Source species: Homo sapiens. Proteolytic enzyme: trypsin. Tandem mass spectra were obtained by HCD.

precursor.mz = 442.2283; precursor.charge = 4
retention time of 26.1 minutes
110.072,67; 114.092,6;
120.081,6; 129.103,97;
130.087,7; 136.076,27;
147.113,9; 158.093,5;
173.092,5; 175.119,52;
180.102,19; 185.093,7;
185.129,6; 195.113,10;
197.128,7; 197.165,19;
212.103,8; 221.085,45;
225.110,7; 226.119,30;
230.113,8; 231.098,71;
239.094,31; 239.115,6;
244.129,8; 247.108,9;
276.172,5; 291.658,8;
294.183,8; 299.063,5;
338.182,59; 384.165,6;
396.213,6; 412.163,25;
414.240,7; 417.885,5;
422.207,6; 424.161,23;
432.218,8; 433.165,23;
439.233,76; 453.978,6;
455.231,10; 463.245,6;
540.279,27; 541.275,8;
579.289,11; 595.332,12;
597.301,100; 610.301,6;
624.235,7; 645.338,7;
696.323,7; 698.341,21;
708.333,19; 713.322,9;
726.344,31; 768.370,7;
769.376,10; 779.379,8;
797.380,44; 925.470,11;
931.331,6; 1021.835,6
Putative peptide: KLM(ox)THVDKAEGTTYR, very strong
Mods: oxidation on M3 | Elemental formula: C75H124N22O25S | Calculated monoisotopic mass: 1764.8829 Da | Protein's organism: Homo sapiens | Order taken from the database: K1-M3, T4-D7
Peak identities: 175.119 y1; 338.182 y2; 439.233 y3; 540.279 y4; 597.301 y5; 726.344 y6; 797.380 y7; 925.470 y8; 463.245 y8^2; 195.113 b3^2; 158.093 y1-NH3; 422.207 y3-NH3; 579.289 y5-H2O; 708.333 y6-H2O; 779.379 y7-H2O; 610.301 b5-NH3; 239.115 int TH; 244.129 int DK; 110.072 Imm-H; 136.076 Imm-Y